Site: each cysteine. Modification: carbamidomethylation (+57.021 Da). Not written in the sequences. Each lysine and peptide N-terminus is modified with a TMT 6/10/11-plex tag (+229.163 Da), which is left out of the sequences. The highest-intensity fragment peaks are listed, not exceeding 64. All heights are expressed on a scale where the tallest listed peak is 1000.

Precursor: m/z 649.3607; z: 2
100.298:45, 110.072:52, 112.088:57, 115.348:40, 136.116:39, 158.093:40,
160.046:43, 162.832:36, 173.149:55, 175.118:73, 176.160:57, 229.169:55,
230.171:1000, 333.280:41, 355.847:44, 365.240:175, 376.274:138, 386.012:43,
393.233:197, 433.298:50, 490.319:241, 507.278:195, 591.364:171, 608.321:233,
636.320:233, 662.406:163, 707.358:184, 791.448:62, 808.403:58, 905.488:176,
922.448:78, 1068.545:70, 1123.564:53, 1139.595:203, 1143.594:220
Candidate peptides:
  YNEATGGK 99%
Elemental formula: C51[13C]8H94N12[15N]2O18
Theoretical neutral mass: 1296.7080 Da
Precursor error: -0.9 ppm
Observed mass: 1296.707 Da
Cleavage: one end was not made by the enzyme
Order not shown by the fragments: none
Peak assignments:
- whole tag, 230.17
- a1, 365.24
- y1, 376.27
- b1, 393.23
- y2, 433.30
- y3, 490.32
- b2, 507.28
- y4, 591.36
- a3, 608.32
- b3, 636.32
- y5, 662.41
- b4, 707.36
- y6, 791.45
- b5, 808.40
- y7, 905.49
- b7, 922.45

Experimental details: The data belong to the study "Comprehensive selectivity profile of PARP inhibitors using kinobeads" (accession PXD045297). The specimen is from Homo sapiens. Recorded for this sample: material: lysate mix of HEK293, K-562, HepG2 cells and placenta; method: kinobeads pull-down, TMT labelled. Digestion was done with trypsin.